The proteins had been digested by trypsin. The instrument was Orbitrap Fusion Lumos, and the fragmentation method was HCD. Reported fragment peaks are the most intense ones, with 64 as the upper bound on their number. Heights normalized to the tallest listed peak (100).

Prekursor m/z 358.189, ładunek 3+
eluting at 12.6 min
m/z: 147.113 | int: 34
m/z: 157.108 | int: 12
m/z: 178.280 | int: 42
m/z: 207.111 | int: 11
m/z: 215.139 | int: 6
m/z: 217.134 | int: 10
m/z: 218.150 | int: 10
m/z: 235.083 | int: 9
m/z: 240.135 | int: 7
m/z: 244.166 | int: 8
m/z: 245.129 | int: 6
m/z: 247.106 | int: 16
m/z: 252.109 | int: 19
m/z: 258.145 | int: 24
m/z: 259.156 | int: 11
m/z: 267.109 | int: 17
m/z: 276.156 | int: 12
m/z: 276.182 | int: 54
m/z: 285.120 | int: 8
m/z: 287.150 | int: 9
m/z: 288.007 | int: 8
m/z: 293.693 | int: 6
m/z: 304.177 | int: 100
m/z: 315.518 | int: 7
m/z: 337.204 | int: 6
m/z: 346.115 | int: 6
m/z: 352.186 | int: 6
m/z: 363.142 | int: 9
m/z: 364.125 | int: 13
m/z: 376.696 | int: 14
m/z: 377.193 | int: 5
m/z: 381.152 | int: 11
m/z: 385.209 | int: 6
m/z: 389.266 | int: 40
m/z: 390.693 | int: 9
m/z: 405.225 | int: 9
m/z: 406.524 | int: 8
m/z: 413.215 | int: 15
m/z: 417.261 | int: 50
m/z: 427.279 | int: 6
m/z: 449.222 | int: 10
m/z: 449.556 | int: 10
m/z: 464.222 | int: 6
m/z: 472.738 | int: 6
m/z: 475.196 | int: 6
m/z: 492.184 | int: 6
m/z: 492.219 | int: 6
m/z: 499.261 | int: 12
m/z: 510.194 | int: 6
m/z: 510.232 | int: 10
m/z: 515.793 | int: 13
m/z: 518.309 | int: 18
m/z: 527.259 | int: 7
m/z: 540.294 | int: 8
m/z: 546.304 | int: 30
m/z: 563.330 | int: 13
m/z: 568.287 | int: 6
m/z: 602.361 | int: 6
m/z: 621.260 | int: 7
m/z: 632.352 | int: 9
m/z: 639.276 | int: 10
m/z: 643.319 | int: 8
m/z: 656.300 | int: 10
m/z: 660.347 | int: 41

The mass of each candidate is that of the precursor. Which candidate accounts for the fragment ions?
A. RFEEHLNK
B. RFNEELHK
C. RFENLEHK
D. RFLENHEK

It is D, RFLENHEK. Matched ions (b and y): 2 for A, 2 for B, 5 for C and 10 for D.

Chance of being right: 99%
Annotation: y_1 at 147.113, y_3^2 at 207.111, internal NH at 252.109, y_2-18 at 258.145, internal HE at 267.109, y_2 at 276.156, a_2 at 276.182, b_2-17 at 287.150, b_2 at 304.177, p-18^3 at 352.186, internal ENH-18 at 363.142, internal ENH at 381.152, a_3 at 389.266, b_6-17^2 at 390.693, y_3 at 413.215, b_3 at 417.261, internal ENHE at 510.194, y_4-17 at 510.232, a_4 at 518.309, y_4 at 527.259, b_4 at 546.304, a_5 at 632.352, y_5-17 at 639.276, b_5-17 at 643.319, y_5 at 656.300, b_5 at 660.347